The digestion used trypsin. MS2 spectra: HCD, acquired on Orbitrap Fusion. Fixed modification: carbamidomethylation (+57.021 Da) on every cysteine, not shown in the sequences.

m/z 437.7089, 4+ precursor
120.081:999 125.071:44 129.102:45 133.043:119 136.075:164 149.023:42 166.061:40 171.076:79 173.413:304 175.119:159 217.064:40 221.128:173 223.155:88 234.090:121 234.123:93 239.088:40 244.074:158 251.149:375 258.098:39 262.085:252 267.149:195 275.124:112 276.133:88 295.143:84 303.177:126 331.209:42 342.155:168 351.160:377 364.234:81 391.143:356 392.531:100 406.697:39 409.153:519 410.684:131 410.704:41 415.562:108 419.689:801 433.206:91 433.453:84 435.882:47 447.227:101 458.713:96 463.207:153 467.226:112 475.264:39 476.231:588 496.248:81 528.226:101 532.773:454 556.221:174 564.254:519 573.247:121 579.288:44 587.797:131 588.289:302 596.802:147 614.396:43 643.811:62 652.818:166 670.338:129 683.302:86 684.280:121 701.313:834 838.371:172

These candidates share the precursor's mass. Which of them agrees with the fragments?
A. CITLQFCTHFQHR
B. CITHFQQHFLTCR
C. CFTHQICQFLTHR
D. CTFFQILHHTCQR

D, sequence CTFFQILHHTCQR. The b and y ion matches total 1 for A, 1 for B, 4 for C and 18 for D.

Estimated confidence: secure, 99%
Annotation: [(120.081, "imm F"), (701.313, "y5"), (419.689, "y6++"), (476.231, "y7++"), (409.153, "b3"), (564.254, "y4"), (532.773, "y8++"), (351.160, "y5++"), (251.149, "int. LH"), (391.143, "b3-H2O"), (588.289, "y9-NH3++"), (262.085, "b2"), (267.149, "int. FF-CO"), (556.221, "b4"), (838.371, "y6"), (342.155, "y5-H2O++"), (175.119, "y1"), (244.074, "b2-H2O"), (463.207, "y3"), (596.802, "y9++"), (410.684, "y6-H2O++"), (587.797, "y9-H2O++"), (670.338, "y10++"), (303.177, "y2"), (234.090, "a2"), (684.280, "b5"), (133.043, "a1"), (467.226, "y7-H2O++"), (275.124, "int. HH"), (528.226, "a4"), (447.227, "y10+++"), (433.206, "precursor-H2O++++"), (223.155, "int. LH-CO"), (276.133, "int. FQ"), (683.302, "y5-H2O"), (295.143, "int. FF"), (433.453, "precursor-NH3++++"), (364.234, "int. ILH"), (496.248, "y11+++")]